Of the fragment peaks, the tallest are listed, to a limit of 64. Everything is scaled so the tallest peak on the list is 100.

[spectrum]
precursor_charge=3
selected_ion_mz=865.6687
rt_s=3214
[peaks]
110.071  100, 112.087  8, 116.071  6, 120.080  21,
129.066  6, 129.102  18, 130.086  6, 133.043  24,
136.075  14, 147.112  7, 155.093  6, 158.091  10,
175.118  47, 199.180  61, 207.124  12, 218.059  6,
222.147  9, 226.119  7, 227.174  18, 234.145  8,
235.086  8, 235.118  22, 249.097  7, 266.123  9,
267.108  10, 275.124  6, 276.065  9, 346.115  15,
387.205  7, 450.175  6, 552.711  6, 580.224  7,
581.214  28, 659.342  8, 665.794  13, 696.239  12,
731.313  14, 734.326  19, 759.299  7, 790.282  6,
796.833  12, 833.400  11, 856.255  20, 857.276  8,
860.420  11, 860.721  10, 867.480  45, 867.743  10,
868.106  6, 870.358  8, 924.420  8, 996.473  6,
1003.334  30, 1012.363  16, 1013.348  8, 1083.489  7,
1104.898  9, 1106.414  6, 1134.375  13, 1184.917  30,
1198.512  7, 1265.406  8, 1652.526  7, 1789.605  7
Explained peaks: 175.118 [y(1)], 450.175 [y(3)], 581.214 [y(4)], 696.239 [y(5)], 1003.334 [y(7)], 1134.375 [y(8)], 1265.406 [y(9)], 1652.526 [y(12)], 1789.605 [y(13)], 1012.363 [y(15)^2], 1104.898 [y(17)^2], 1184.917 [y(18)^2], 790.282 [y(18)^3], 227.174 [b(2)], 387.205 [b(3)], 665.794 [b(11)^2], 731.313 [b(12)^2], 796.833 [b(13)^2], 870.358 [b(14)^2], 158.091 [y(1)-NH3], 199.180 [a(2)], 207.124 [int. PH-CO], 218.059 [int. C(cam)G], 226.119 [int. QP], 235.118 [int. PH], 249.097 [int. HE-H2O], 267.108 [int. HE], 275.124 [int. HH], 276.065 [int. C(cam)D], 346.115 [int. C(cam)GQ], 759.299 [int. PHHEEE], 110.071 [immonium H], 112.087 [immonium R-NH3], 120.080 [immonium F], 133.043 [immonium C(cam)]
Candidate: IIC(cam)GQPHHEEEMMFC(cam)DMC(cam)DR
Confidence: confident, 99%
Modified residues: carbamidomethylation on C3, carbamidomethylation on C15 and carbamidomethylation on C18
Theoretical neutral mass: 2593.9939 Da
Matched intensity: 67%
Backbone bonds with an ion: 13 of 19
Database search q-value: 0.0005
Source protein: PHD finger protein 10 (PHF10, Q8WUB8)
Species: Homo sapiens
Observed mass: 2593.984 Da
Termini: one end was not made by the enzyme

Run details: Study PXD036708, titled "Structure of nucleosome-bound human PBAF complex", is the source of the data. Organism of origin: Homo sapiens. Sample details: strain: Expi293F; material: purified recombinant PBAF complex bound to acetylated nucleosome; treatment: DSS cross-linking with ADP-BeF3. The proteins underwent trypsin digestion. The instrument was Q Exactive, and the fragmentation method was HCD.